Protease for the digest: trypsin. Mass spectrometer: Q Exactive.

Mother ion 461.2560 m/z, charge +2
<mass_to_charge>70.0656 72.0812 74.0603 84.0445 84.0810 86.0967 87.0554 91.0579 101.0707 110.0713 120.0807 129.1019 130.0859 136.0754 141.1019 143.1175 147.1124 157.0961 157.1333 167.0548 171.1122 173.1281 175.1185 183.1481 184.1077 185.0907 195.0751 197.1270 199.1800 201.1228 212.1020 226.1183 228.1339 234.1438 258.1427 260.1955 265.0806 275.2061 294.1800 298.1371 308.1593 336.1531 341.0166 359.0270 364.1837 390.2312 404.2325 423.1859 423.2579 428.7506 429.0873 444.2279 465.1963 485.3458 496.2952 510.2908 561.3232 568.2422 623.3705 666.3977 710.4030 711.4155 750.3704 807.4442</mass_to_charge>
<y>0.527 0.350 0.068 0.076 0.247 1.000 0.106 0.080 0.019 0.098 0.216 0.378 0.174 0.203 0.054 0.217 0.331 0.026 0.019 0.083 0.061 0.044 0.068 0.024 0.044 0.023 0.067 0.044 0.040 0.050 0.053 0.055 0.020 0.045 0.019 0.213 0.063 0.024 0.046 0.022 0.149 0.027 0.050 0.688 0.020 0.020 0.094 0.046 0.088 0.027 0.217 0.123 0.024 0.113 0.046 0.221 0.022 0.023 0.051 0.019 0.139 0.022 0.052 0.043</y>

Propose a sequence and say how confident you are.
NPSLSYLK
Est. probability: 0.99

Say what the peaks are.
imm L/I (86.0967), imm P (70.0656), y1-H2O (129.1019), y1 (147.1124), imm K-NH3 (84.0810), y4 (510.2908), y2 (260.1955), imm Y (136.0754), y1-NH3 (130.0859), y6 (710.4030), a1 (87.0554), y7(2+) (404.2325), y3 (423.2579), b2-NH3 (195.0751), b2 (212.1020), y5 (623.3705), int SL (201.1228), int SL-CO (173.1281), a2 (184.1077), int PS-CO (157.0961), int PS (185.0907), int LSY (364.1837)